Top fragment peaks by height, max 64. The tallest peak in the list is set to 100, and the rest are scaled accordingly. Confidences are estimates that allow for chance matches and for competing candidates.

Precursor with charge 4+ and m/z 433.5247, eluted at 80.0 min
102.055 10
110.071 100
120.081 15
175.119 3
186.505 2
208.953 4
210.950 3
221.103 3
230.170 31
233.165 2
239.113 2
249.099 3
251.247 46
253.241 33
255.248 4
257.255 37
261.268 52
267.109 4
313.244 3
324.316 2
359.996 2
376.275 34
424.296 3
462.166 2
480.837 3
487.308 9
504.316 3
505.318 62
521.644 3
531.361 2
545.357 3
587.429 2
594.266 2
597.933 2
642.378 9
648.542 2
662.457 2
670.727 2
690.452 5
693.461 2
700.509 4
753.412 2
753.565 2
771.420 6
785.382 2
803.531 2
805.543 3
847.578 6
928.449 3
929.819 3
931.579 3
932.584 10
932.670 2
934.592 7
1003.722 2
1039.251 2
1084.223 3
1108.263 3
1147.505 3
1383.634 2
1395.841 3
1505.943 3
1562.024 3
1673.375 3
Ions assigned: imm(H) 110.071, y2+ 505.318, y1+ 376.275, tag ion 230.170, imm(F) 120.081, imm(E) 102.055, y3+ 642.378, y2-H2O+ 487.308, y4+ 771.420, b3+ 847.578, int EH 267.109, b2+ 700.509, int EH-H2O 249.099, b5++ 545.357, b3++ 424.296, b4++ 480.837, b1+ 587.429, int EH-CO 239.113, y4-H2O+ 753.412
ID: (+229.16)-K(+229.16)IFLEHEK(+229.16) [99%]
PTMs: a TMT 6/10/11-plex tag on the N-terminus, a TMT 6/10/11-plex tag on K1 and a TMT 6/10/11-plex tag on K8 | Formula: C73[13C]12H138N15[15N]3O19 | From protein: Talin (MGAL_10B081162, A0A8B6F0P5) | Residues: 282-289 | Residues the ladder does not order: none

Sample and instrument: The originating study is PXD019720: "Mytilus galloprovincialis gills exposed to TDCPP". The material is from Mytilus galloprovincialis. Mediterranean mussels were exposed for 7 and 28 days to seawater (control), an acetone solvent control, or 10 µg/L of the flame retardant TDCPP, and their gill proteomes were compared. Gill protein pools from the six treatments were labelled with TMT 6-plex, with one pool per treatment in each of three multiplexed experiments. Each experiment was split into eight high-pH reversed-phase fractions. Experimental condition: run type: fraction series; material: gills; mixed conditions: control, solvent control (acetone) and TDCPP 10 µg/L at 7 and 28 days; extract: high pH reversed-phase peptide fraction; fraction: fraction 6. The protease used was trypsin. These spectra were measured on LTQ Orbitrap Elite.